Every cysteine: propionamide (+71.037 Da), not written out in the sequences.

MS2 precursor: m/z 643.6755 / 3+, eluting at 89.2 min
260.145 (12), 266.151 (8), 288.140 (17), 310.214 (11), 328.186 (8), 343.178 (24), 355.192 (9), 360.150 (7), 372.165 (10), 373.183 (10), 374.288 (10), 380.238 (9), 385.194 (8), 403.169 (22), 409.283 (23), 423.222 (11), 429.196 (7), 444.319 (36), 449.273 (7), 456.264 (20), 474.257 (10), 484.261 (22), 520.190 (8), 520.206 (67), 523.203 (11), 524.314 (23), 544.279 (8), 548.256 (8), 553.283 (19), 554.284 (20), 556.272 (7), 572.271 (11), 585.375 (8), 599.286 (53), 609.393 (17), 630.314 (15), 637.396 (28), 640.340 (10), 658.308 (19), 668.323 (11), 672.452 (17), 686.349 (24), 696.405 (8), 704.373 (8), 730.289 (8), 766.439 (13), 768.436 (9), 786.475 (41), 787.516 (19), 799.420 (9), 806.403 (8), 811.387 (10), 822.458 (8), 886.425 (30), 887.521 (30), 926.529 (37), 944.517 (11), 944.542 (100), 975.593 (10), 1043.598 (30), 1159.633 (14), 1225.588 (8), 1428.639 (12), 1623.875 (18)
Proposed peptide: CLPVCIDVGTDNIALLK (99%)
Precursor mass error: -3.3 ppm; Intensity explained: 47%; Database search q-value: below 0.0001; Observed mass: 1928.005 Da; Residues whose order the peaks leave open: C1-L2, I6-D7, D11-I13, A14-K17
Ion assignments:
444.319  y4
786.475  y7 +DNI
887.521  y8 +T
944.542  y9 +G
1043.598  y10 +V
288.140  b2 +CL
385.194  b3 +P
484.261  b4 +V
658.308  b5 +C
886.425  b7 +ID
926.529  y9-18
1623.875  y15-18
260.145  a2
456.264  a4
630.314  a5
310.214  int LPV
328.186  int IDV
403.169  int CID
599.286  int PVCID

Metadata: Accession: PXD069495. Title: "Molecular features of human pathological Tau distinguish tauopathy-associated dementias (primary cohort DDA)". The sample analysed here came from Homo sapiens. Proteins were digested with trypsin. The peptides were measured on timsTOF Pro.